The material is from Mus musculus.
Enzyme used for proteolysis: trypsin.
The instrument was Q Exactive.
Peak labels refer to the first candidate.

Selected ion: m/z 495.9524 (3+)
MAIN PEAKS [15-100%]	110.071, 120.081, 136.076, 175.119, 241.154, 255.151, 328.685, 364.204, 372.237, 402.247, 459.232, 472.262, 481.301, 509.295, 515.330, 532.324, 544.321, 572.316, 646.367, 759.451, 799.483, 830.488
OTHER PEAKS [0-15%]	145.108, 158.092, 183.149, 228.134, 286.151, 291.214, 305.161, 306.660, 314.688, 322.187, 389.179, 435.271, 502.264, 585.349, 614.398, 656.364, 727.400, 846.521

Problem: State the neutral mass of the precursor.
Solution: 1484.835 Da, where the mass equals 3 times (m/z − 1.00728).

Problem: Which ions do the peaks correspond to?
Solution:
110.071  immonium H
120.081  immonium F
145.108  whole tag
158.092  y1-NH3
175.119  y1
228.134  int LN
255.151  b3²⁺
305.161  y2-NH3
322.187  y2
328.685  b4²⁺
364.204  b5²⁺
372.237  b2
435.271  y3
481.301  a3
509.295  b3
532.324  y4
646.367  y5
656.364  b4
727.400  b5
759.451  y6
830.488  y7

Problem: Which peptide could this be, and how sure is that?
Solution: [iTRAQ4plex]-LNHFALNPIFR, probability 99%

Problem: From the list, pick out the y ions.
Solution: y1, y2, y3, y4, y5, y6 and y7.

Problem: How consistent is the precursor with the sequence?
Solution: The theoretical m/z is 495.9531, which gives an error of -1.4 ppm.